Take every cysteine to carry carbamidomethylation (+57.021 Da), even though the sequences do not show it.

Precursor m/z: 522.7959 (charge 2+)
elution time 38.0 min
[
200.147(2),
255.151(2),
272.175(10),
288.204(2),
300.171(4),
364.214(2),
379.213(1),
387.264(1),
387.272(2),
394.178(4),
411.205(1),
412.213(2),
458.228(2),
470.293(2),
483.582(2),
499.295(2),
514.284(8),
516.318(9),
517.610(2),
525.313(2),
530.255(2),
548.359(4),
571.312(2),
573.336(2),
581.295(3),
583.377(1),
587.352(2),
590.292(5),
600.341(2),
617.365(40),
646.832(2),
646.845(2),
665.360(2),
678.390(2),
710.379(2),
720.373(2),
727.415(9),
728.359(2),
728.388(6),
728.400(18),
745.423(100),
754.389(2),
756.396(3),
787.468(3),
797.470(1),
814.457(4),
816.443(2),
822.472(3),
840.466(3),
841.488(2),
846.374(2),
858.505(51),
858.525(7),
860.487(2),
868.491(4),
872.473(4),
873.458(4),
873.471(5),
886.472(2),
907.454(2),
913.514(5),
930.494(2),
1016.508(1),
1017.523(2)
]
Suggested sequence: WLQTEVLR
Confidence: secure
PTMs: none; Calculated monoisotopic mass: 1043.5764 Da; Intensity explained: 65%; Backbone bonds with an ion: 6 of 7; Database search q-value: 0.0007; Source protein: Periplasmic beta-glucosidase (bglX, A0A3M7L6Z4); Location: 276-283; Precursor neutral mass: 1043.577 Da
Interpreted peaks: 288.20 [y2]; 387.27 [y3]; 516.32 [y4]; 617.37 [y5]; 745.42 [y6]; 858.51 [y7]; 300.17 [b2]; 499.30 [y4-17]; 600.34 [y5-17]; 727.42 [y6-18]; 728.39 [y6-17]; 364.21 [y6-18^2]; 841.49 [y7-17]; 411.21 [b3-17]; 272.18 [a2]; 514.28 [parent-17^2]; 458.23 [internal QTEV]

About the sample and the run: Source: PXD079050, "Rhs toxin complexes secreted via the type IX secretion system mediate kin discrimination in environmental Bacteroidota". The origin of the sample is Chryseobacterium nematophagum. Recorded for this sample: material: culture supernatant (secreted proteins); genotype: wild type; time: overnight culture; extract: TCA precipitation. Cleavage enzyme: trypsin. For these measurements the instrument was timsTOF HT.